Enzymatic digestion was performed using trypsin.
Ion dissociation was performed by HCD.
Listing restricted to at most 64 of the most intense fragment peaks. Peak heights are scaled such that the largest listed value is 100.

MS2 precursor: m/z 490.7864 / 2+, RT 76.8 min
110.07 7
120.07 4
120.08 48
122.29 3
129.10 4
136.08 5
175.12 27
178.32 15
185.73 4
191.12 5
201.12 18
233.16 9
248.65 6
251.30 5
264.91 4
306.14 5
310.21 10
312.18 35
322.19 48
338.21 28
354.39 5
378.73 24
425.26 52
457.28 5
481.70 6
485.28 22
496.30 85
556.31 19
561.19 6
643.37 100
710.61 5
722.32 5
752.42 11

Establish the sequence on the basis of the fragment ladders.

Precursor (2+) at m/z 490.7864: neutral mass 979.558 Da.

In the y series, reading runs from the C-terminus and begins at water plus a proton (19.018):
y1 175.12: +156.10 = R
y2 312.18: +137.06 = H
y3 425.26: +113.08 = L/I
y4 496.30: +71.04 = A
y5 643.37: +147.07 = F
From the last y ion to the intact peptide (MH+): 337.20 = an open gap

We read the b series from the N-terminus, starting from a proton (1.007):
b ion 338.21: +337.20 = an open gap
b ion 485.28: +147.07 = F
b ion 556.31: +71.03 = A
From the final b ion to the whole peptide (MH+ minus water): 406.24 = an open gap

These singly charged ions give only part of the sequence: {337.20}FALHR. Read L as L or I.

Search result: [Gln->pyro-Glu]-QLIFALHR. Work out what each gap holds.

337.20 Da is [Gln->pyro-Glu]-QLI, whose residues add up to 337.200.
The whole peptide comes to 979.560 Da, against 979.558 measured.

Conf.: almost certain, 99%
Ion assignments:
| m/z | ion |
|---|---|
| 175.12 | y1 |
| 312.18 | y2 |
| 425.26 | y3 |
| 496.30 | y4 |
| 248.65 | y4(2+) |
| 643.37 | y5 |
| 322.19 | y5(2+) |
| 378.73 | y6(2+) |
| 338.21 | b3 |
| 485.28 | b4 |
| 556.31 | b5 |
| 310.21 | a3 |
| 457.28 | a4 |
| 110.07 | H immonium |
| 120.08 | F immonium |